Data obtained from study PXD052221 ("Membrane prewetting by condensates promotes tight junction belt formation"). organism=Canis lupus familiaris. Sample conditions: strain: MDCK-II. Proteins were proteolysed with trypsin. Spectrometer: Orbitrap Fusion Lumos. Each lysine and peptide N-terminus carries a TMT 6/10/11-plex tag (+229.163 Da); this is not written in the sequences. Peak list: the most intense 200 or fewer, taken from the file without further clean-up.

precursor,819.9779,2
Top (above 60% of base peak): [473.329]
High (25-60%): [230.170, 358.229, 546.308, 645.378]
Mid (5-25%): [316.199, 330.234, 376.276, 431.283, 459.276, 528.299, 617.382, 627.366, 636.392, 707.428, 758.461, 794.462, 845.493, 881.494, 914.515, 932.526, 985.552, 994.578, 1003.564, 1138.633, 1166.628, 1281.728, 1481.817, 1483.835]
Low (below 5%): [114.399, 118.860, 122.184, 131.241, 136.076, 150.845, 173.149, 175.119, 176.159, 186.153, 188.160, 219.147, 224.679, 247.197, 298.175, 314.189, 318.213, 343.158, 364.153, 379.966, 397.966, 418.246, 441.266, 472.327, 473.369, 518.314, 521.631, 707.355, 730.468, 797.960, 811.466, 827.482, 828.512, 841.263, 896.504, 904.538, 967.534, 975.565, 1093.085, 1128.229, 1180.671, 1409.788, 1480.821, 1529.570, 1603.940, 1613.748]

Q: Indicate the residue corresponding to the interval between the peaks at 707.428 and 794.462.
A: Peak-to-peak difference 87.034; matches serine (S), residue mass 87.032.

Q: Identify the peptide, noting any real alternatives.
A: QTSVLSSAYPK
Confidence in the match: 0.99

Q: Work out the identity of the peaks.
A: y2 = 473.329 | whole tag = 230.170 | b4 = 645.378 | b1 = 358.229 | b3 = 546.308 | b5 = 758.461 | b8 = 1003.564 | b9 = 1166.628 | y1 = 376.276 | y3 = 636.392 | b6 = 845.493 | b7 = 932.526 | y6 = 881.494 | b8-H2O = 985.552 | b2 = 459.276 | a4 = 617.382 | a1 = 330.234 | y7 = 994.578 | b7-H2O = 914.515 | y5 = 794.462 | b4-H2O = 627.366 | a9 = 1138.633 | y10 = 1281.728 | y4 = 707.428 | b3-H2O = 528.299 | a2 = 431.283 | b6-H2O = 827.482 | p-NH3^2 = 811.466 | Y immonium = 136.076 | a8 = 975.565 | a3 = 518.314 | a5 = 730.468 | y9 = 1180.671 | b2-H2O = 441.266